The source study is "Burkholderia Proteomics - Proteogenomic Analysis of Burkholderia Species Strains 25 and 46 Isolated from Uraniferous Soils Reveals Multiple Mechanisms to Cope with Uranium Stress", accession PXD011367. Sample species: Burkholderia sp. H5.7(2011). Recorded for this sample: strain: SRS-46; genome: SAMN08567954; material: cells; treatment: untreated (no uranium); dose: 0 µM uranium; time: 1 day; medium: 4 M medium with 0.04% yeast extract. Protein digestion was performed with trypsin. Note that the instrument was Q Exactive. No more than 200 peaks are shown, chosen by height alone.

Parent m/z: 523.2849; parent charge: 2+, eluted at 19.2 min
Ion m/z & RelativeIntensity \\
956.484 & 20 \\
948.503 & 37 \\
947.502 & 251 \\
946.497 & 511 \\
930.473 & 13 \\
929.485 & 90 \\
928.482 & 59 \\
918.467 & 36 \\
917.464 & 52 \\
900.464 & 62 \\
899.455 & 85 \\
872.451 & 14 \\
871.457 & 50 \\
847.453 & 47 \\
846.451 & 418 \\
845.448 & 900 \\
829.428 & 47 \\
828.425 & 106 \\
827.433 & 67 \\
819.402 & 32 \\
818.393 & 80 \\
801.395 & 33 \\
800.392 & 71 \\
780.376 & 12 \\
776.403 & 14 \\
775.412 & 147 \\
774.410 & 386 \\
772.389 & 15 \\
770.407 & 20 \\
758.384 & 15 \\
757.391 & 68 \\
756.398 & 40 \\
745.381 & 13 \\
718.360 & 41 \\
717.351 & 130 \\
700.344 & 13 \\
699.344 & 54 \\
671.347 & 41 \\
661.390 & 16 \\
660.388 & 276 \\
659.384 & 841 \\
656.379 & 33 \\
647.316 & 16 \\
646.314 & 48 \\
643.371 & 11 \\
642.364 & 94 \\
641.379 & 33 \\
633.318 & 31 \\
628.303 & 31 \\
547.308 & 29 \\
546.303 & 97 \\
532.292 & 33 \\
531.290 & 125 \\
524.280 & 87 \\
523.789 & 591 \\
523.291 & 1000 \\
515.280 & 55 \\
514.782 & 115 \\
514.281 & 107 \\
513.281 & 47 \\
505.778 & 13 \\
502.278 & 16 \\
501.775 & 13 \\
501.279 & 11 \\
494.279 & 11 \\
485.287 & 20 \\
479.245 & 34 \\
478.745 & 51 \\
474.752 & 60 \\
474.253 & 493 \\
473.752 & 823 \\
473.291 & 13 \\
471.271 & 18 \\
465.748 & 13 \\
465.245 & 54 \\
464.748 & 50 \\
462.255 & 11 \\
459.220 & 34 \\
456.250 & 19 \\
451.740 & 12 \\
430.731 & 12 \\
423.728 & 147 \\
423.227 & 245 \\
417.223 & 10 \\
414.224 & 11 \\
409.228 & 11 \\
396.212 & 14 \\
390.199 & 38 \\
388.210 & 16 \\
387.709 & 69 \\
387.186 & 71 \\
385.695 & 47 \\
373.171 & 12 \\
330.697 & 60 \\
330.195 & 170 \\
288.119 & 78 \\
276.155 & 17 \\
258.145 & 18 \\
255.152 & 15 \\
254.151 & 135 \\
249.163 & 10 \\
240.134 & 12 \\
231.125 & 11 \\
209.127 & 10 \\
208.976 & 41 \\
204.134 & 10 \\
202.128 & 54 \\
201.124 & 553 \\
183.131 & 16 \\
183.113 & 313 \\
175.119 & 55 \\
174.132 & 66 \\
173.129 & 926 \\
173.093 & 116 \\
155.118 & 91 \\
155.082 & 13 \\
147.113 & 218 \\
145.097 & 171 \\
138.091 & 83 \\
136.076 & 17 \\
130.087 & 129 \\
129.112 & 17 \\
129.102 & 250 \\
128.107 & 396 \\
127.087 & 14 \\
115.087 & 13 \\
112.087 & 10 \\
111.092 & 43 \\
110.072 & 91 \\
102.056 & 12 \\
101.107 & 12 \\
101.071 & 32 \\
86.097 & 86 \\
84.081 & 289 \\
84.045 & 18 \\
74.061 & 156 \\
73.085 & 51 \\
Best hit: VTADLRNEK (high)
Mods: none | Molecular formula: C43H76N14O16 | Monoisotopic mass: 1044.5564 Da | Mass error: -1.1 ppm | Intensity explained: 72% | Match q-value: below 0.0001 | From protein: Threonine--tRNA ligase (thrS, A0AAQ0F8H2) | Location: 568-576 | Precursor neutral mass: 1044.555 Da | Residues whose order the peaks leave open: none
Assignments:
| m/z | ion |
|---|---|
| 74.061 | immonium T |
| 84.045 | immonium E-H2O |
| 84.081 | immonium K-NH3 |
| 86.097 | immonium L/I |
| 101.107 | immonium K |
| 102.056 | immonium E |
| 112.087 | immonium R-NH3 |
| 129.102 | y1-H2O |
| 130.087 | y1-NH3 |
| 145.097 | TA-CO internal |
| 147.113 | y1 |
| 155.082 | TA-H2O internal |
| 173.093 | TA internal |
| 173.129 | a2 |
| 174.132 | a2 iso1 |
| 183.113 | b2-H2O |
| 201.124 | b2 |
| 202.128 | b2 iso1 |
| 254.151 | b3-H2O |
| 255.152 | b3-H2O iso1 |
| 258.145 | y2-H2O |
| 276.155 | y2 |
| 288.119 | TAD internal |
| 330.195 | y5²⁺ |
| 330.697 | y5²⁺ iso1 |
| 373.171 | y3-NH3 |
| 387.186 | b4 |
| 387.709 | y6²⁺ |
| 388.210 | y6²⁺ iso1 |
| 390.199 | y3 |
| 414.224 | y7-H2O²⁺ |
| 423.227 | y7²⁺ |
| 423.728 | y7²⁺ iso1 |
| 464.748 | y8-H2O²⁺ |
| 465.245 | y8-H2O²⁺ iso1 |
| 465.748 | y8-H2O²⁺ iso2 |
| 473.752 | y8²⁺ |
| 474.253 | y8²⁺ iso1 |
| 474.752 | y8²⁺ iso2 |
| 513.281 | LRNE internal |
| 514.281 | parent-H2O²⁺ |
| 514.782 | parent-H2O²⁺ iso1 |
| 515.280 | parent-H2O²⁺ iso2 |
| 546.303 | y4 |
| 547.308 | y4 iso1 |
| 641.379 | y5-H2O |
| 656.379 | b6 |
| 659.384 | y5 |
| 660.388 | y5 iso1 |
| 661.390 | y5 iso2 |
| 756.398 | y6-H2O |
| 757.391 | y6-NH3 |
| 774.410 | y6 |
| 775.412 | y6 iso1 |
| 827.433 | y7-H2O |
| 828.425 | y7-NH3 |
| 829.428 | y7-NH3 iso1 |
| 845.448 | y7 |
| 846.451 | y7 iso1 |
| 847.453 | y7 iso2 |
| 899.455 | b8 |
| 900.464 | b8 iso1 |
| 928.482 | y8-H2O |
| 946.497 | y8 |
| 947.502 | y8 iso1 |
| 948.503 | y8 iso2 |